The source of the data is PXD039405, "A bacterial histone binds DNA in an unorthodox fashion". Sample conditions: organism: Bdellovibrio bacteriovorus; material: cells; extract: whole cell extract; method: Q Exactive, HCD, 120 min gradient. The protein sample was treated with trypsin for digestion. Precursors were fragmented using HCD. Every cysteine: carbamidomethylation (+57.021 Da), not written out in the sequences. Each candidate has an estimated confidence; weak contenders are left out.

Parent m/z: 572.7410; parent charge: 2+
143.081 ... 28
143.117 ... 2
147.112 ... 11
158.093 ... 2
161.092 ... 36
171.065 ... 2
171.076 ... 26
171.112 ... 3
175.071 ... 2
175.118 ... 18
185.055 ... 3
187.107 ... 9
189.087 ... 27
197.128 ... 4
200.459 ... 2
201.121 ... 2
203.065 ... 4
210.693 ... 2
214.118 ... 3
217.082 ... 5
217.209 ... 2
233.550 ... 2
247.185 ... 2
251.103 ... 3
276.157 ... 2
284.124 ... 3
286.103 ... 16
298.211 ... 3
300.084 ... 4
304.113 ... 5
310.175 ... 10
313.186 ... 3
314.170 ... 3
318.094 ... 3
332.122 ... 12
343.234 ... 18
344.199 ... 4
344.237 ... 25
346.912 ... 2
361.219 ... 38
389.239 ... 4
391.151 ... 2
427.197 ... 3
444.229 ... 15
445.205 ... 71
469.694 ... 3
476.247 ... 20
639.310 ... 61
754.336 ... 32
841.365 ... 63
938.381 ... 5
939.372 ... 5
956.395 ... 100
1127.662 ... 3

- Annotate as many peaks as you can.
  158.093 = y1-NH3 | 161.092 = a2 | 171.076 = b2-H2O | 175.071 = internal DS-CO | 175.118 = y1 | 185.055 = internal DS-H2O | 187.107 = internal SV | 189.087 = b2 | 203.065 = internal DS | 217.082 = internal TD | 286.103 = b3-H2O | 300.084 = internal DSD-H2O | 304.113 = b3 | 318.094 = internal DSD | 361.219 = y3 | 391.151 = b4 | 469.694 = y8-H2O(2+) | 476.247 = y4 | 639.310 = y5 | 754.336 = y6 | 841.365 = y7 | 938.381 = y8-H2O | 939.372 = y8-NH3 | 956.395 = y8

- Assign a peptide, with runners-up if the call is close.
  #1 STDSDYDSVR: 99%

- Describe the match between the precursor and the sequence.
  Error -0.5 ppm vs. calculated m/z 572.7413.

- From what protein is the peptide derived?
  Phosphonates-binding protein (B9G79_03830, A0A1Z3N5L2, Bdellovibrio bacteriovorus), residues 277 to 286.

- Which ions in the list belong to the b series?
  b2, b3 and b4.

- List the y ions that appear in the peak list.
  y1, y3, y4, y5, y6, y7 and y8.